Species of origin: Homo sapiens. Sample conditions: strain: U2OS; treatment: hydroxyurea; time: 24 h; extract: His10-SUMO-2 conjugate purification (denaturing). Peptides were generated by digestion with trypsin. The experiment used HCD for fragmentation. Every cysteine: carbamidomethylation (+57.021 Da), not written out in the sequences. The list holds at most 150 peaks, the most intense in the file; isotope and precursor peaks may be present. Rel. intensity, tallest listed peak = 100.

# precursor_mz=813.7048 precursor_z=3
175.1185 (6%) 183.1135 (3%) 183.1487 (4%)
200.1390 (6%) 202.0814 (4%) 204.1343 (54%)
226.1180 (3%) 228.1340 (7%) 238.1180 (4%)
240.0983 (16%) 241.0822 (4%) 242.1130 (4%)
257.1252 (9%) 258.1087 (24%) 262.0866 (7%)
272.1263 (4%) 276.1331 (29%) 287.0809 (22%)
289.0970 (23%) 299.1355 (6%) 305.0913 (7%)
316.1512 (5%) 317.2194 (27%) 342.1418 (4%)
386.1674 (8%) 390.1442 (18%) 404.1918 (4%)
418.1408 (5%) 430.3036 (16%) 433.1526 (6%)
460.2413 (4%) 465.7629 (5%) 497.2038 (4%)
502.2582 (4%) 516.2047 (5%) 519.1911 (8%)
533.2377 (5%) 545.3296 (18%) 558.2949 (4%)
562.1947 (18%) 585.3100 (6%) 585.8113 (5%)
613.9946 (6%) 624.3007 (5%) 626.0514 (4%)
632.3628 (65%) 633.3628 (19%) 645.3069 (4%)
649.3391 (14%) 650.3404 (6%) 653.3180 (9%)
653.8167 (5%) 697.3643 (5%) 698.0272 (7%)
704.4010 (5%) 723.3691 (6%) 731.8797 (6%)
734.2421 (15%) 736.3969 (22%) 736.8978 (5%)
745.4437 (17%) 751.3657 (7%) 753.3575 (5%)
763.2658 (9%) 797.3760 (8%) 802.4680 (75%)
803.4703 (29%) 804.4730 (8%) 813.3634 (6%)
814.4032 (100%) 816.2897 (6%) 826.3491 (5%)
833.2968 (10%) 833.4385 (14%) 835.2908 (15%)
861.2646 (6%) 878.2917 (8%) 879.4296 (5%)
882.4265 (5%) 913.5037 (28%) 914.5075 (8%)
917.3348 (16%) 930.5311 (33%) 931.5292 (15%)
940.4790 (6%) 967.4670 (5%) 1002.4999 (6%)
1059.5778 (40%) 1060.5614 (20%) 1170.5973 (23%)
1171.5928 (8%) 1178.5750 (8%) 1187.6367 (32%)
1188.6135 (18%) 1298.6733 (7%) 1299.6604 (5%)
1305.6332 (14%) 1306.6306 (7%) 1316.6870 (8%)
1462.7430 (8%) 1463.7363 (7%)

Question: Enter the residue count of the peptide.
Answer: 21 amino acid residues.

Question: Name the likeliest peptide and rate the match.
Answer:
1) (+43.01)-TCQENSDVFQQEQGISDLLGK (99%)

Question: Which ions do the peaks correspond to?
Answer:
int NS	202.08
y2	204.13
int QE-H2O	240.10
int QQ	257.13
int QE	258.11
int FQ	276.13
b2-H2O	287.08
int CQ	289.10
b2	305.09
int ISD	316.15
y3	317.22
int QQE	386.17
int FQQ	404.19
int CQE	418.14
y4	430.30
b3	433.15
y9²⁺	465.76
int FQQE	533.24
y5	545.33
b4	562.19
y11-H2O²⁺	585.31
y11-H2O²⁺+i	585.81
y6	632.36
y6+i	633.36
y12-H2O²⁺	649.34
y13-NH3²⁺	723.37
y13²⁺	731.88
y7	745.44
b6	763.27
y8	802.47
y8+i	803.47
y8+2i	804.47
b7-NH3	861.26
b7	878.29
y9-NH3	913.50
y9-NH3+i	914.51
y9	930.53
y9+i	931.53
y10	1059.58
y11-NH3	1170.60
y11-NH3+i	1171.59
y11	1187.64
y12-NH3	1298.67
y13	1462.74
y13+i	1463.74

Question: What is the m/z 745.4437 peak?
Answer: The signal at m/z 745.4437 is annotated y7: the last 7 residues (ISDLLGK), charge 1+.

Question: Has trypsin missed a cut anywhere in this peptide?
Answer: Count: 0.